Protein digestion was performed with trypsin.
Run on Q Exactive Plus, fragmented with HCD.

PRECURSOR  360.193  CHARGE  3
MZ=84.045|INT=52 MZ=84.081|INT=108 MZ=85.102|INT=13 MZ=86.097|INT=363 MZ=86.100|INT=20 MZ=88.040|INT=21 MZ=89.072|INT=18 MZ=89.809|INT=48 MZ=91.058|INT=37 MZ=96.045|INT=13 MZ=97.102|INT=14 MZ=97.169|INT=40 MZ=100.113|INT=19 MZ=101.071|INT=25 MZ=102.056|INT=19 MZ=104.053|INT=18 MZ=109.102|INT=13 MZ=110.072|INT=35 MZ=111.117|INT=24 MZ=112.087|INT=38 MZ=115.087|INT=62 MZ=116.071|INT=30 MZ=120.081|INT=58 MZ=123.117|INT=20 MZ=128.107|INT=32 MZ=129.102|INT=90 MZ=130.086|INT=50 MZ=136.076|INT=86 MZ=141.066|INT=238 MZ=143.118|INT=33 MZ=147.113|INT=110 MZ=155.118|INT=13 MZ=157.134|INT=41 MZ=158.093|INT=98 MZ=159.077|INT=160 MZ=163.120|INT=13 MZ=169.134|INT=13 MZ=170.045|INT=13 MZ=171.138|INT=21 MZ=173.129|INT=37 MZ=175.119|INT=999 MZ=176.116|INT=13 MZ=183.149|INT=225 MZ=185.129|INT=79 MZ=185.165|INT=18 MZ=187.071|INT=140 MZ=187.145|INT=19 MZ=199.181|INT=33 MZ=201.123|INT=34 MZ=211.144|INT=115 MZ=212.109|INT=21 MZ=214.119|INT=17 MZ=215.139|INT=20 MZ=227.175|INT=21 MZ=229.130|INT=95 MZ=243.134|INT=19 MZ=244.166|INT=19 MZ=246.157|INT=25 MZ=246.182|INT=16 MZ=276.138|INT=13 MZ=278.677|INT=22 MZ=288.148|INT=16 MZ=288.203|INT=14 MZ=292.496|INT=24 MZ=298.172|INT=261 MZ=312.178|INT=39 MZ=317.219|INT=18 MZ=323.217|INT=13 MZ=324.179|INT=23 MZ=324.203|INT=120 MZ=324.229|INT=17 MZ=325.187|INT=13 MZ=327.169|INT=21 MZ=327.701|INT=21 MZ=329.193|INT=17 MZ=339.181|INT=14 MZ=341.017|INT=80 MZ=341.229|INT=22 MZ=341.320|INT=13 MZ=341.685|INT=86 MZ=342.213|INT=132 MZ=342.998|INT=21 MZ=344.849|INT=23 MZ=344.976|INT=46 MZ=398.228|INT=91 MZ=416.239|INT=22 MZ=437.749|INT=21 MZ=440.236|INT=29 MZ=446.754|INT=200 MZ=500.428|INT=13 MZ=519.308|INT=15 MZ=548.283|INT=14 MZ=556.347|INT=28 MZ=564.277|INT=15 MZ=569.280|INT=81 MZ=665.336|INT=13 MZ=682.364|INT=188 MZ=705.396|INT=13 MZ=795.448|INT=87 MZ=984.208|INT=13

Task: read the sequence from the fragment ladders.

The precursor m/z of 360.193 at charge 3+ translates to a neutral mass of 1077.557 Da.

y-ion ladder, read starting at the C-terminus, from H2O plus a proton (19.018):
y1 175.119: +156.101 = R
y2 312.178: +137.059 = H
y3 440.236: +128.058 = Q
y4 569.280: +129.044 = E
y5 682.364: +113.084 = L/I
y6 795.448: +113.084 = L/I
Difference between MH+ and the last y ion: 283.12 = a gap that may be P + W (this step gives no order)

Combined: [283.12 Da]LLEQHR. These steps give only the mass of each gap. Any L could be I.

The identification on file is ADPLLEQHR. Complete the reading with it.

283.12: ADP, 283.117 by calculation
Total: 1077.557 Da calculated, 1077.557 Da from the precursor.

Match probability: 0.99
Identified fragments:
175.119,y1 +R
312.178,y2 +H
440.236,y3 +Q
569.280,y4 +E
682.364,y5 +L
341.685,y5²⁺
795.448,y6 +L
398.228,y6²⁺
446.754,y7²⁺ +P
298.172,y7³⁺
187.071,b2 +AD
158.093,y1-NH3
212.109,y3-NH3²⁺
276.138,y4-H2O²⁺
665.336,y5-NH3
437.749,y7-H2O²⁺
159.077,a2
183.149,PL-CO internal
199.181,LL-CO internal
211.144,PL internal
215.139,LE-CO internal
227.175,LL internal
243.134,LE internal
324.229,PLL internal
84.045,E-H2O immonium
86.097,L/I immonium
88.040,D immonium
101.071,Q immonium
102.056,E immonium
110.072,H immonium
112.087,R-NH3 immonium